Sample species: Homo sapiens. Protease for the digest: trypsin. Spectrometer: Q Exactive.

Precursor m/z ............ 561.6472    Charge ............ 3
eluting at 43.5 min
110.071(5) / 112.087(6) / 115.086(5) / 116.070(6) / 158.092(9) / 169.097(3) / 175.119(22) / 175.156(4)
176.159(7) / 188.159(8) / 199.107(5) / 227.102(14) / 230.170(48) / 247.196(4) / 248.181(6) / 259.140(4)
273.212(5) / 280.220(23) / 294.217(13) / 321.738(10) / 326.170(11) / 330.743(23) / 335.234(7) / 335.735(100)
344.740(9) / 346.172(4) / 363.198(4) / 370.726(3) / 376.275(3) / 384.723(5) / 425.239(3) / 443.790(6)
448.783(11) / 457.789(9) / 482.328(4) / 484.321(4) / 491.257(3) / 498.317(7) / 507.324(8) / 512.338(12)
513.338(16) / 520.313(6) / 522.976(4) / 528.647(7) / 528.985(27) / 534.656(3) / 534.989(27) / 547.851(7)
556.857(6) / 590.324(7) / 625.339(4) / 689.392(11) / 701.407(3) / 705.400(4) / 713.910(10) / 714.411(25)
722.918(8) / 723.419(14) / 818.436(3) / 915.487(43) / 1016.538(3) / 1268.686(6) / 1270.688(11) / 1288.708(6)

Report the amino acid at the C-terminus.
Arginine, written R.

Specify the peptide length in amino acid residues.
10 residues.

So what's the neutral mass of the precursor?
1681.920 Da, from (m/z − 1.00728) × 3.

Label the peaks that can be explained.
{"175.119": "y1+ +R", "363.198": "y3+ +ST", "491.257": "y4+ +Q", "590.324": "y5+ +V", "689.392": "y6+ +V", "818.436": "y7+ +E", "915.487": "y8+ +P", "294.217": "b1++ +[TMT6plex]-K[TMT6plex]", "384.723": "b2++ +T[Phospho]", "158.092": "y1-NH3+", "259.140": "y2-NH3+", "346.172": "y3-NH3+", "335.735": "b2-H3PO4++", "448.783": "b4-H3PO4++", "498.317": "b5-H3PO4++", "547.851": "b6-H3PO4++", "528.985": "p-H3PO4+++", "326.170": "int. PEV", "425.239": "int. PEVV", "112.087": "immonium R-NH3", "230.170": "tag ion"}

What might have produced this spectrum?
[TMT6plex]-K[TMT6plex]T[Phospho]PEVVQSTR (90%) / [TMT6plex]-K[TMT6plex]T[Phospho]M[Oxidation]TYQK[TMT6plex] (5%)
Another sequence also explains some of the peaks.

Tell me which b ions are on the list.
b1 and b2.

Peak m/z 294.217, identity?
The peak at m/z 294.217 is assigned to b1++, which represents the first residue (K), charge 2+.